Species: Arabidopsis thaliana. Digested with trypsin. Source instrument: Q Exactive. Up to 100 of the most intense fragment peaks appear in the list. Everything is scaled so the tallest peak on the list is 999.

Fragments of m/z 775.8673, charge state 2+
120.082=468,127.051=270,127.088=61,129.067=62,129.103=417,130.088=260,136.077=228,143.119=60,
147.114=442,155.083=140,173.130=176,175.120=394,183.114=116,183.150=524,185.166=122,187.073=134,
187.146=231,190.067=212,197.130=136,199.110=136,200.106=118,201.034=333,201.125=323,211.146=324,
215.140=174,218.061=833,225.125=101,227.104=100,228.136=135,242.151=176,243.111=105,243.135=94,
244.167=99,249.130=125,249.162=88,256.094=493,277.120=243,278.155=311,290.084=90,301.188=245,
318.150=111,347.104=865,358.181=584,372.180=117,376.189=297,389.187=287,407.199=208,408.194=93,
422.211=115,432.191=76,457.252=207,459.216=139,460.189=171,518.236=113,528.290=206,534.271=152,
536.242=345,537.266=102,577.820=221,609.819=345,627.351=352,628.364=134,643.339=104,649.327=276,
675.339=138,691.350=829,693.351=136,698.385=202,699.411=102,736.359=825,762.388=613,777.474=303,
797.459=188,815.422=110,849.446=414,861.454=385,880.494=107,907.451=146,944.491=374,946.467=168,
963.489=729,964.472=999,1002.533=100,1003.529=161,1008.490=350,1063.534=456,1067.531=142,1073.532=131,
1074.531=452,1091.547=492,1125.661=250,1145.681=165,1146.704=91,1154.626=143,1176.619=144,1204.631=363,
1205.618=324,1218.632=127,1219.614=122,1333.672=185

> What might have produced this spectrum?
GC(+57.02)ELQNLSLEEMK
Reliability: very high, 99%

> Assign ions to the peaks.
347.10 [b3], 218.06 [b2], 736.36 [y6], 963.49 [y8], 1091.55 [y9], 147.11 [y1], 129.10 [y1-H2O], 849.45 [y7], 1204.63 [y10], 536.24 [y4], 278.16 [y2], 389.19 [y3-H2O], 649.33 [y5], 130.09 [y1-NH3], 190.07 [a2], 407.20 [y3], 1333.67 [y11], 460.19 [b4], 946.47 [y8-NH3], 1073.53 [y9-H2O], 372.18 [int. LEE], 518.24 [y4-H2O], 432.19 [a4]